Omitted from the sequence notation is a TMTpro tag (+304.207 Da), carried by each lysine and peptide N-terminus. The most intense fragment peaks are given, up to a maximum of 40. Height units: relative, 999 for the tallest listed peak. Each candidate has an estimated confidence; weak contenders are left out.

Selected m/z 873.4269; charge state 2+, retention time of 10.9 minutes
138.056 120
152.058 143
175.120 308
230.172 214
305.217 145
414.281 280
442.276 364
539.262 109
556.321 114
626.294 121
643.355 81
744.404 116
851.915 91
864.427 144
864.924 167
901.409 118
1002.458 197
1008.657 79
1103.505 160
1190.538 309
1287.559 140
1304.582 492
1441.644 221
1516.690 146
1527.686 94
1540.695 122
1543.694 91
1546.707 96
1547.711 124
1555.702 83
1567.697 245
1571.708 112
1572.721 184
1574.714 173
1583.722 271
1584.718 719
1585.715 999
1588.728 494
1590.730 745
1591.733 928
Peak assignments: y1+ +R (175.120), y5+ (539.262), y6+ +S (626.294), y9+ +SST (901.409), y10+ +T (1002.458), y11+ +T (1103.505), y12+ +S (1190.538), y13+ +N (1304.582), b1+ +H (442.276), b2+ +N (556.321), b3+ +S (643.355), b4+ +T (744.404), y13-NH3+ (1287.559), a1+ (414.281), precursor-H2O++ (864.427), precursor-NH3++ (864.924), cleaved tag (305.217)
Proposed peptide: HNSTTSSTSSGGYR (0.99)
Calculated monoisotopic mass: 1744.8301 Da
Explained intensity: 34%
Cleavages seen: 8 of 13
Observed mass: 1744.839 Da
Order not fixed by the main ion series: S6-T8, S10-Y13

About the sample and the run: The specimen is from Mus musculus. Recorded for this sample: run type: fraction series; material: cerebellum; fraction: 42. Protease used: trypsin. Note that the data were acquired on Orbitrap Exploris 480 with HCD fragmentation.